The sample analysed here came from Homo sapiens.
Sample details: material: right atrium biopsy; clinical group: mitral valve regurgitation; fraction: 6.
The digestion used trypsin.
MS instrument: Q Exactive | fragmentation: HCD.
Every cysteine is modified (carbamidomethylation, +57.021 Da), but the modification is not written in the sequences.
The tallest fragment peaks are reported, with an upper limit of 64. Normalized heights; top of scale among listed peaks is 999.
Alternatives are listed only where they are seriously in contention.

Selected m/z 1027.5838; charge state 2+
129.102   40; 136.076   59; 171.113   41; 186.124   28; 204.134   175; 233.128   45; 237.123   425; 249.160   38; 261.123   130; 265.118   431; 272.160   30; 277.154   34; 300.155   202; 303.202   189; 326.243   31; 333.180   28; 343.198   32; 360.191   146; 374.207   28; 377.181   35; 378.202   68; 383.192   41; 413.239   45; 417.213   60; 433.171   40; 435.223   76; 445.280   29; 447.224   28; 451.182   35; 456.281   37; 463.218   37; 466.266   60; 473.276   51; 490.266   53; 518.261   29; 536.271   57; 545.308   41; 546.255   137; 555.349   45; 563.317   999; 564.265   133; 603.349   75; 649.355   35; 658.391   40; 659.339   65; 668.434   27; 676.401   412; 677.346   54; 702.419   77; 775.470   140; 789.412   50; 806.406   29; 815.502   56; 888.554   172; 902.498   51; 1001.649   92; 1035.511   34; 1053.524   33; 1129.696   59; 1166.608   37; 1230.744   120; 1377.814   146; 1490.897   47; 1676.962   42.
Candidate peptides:
  TYIGEIFTQILVLPYVGK	very strong
Modified residues: none | Molecular formula: C100H156N20O26 | Calculated mass: 2053.1500 Da | Share of listed intensity explained: 87% | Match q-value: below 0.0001 | Observed mass: 2053.153 Da | Stretches of unproven order: T1-Y2, G17-K18
Matched peaks:
129.102   40 y1-H2O; 136.076   59 imm Y; 171.113   41 int(IG); 186.124   28 y2-H2O; 204.134   175 y2; 233.128   45 int(PY-CO); 237.123   425 a2; 249.160   38 int(YI-CO); 261.123   130 int(PY); 265.118   431 b2; 272.160   30 unknown; 277.154   34 int(YI); 300.155   202 int(IGE); 303.202   189 y3; 326.243   31 int(ILV); 333.180   28 unknown; 343.198   32 int(TQI); 360.191   146 b3-H2O; 374.207   28 int(LPY); 377.181   35 int(FTQ); 378.202   68 b3; 383.192   41 unknown; 413.239   45 int(IGEI); 417.213   60 b4-H2O; 433.171   40 unknown; 435.223   76 b4; 445.280   29 unknown; 447.224   28 int(GEIF); 451.182   35 unknown; 456.281   37 int(TQIL); 463.218   37 int(YIGE); 466.266   60 y4; 473.276   51 int(VLPY); 490.266   53 int(IFTQ); 518.261   29 unknown; 536.271   57 a5; 545.308   41 unknown; 546.255   137 b5-H2O; 555.349   45 unknown; 563.317   999 y5; 564.265   133 b5; 603.349   75 unknown; 649.355   35 a6; 658.391   40 unknown; 659.339   65 b6-H2O; 668.434   27 unknown; 676.401   412 y6; 677.346   54 b6; 702.419   77 unknown; 775.470   140 y7; 789.412   50 unknown; 806.406   29 b7-H2O; 815.502   56 unknown; 888.554   172 y8; 902.498   51 unknown; 1001.649   92 unknown; 1035.511   34 b9-H2O; 1053.524   33 b9; 1129.696   59 y10; 1166.608   37 b10; 1230.744   120 y11; 1377.814   146 y12; 1490.897   47 y13; 1676.962   42 y15.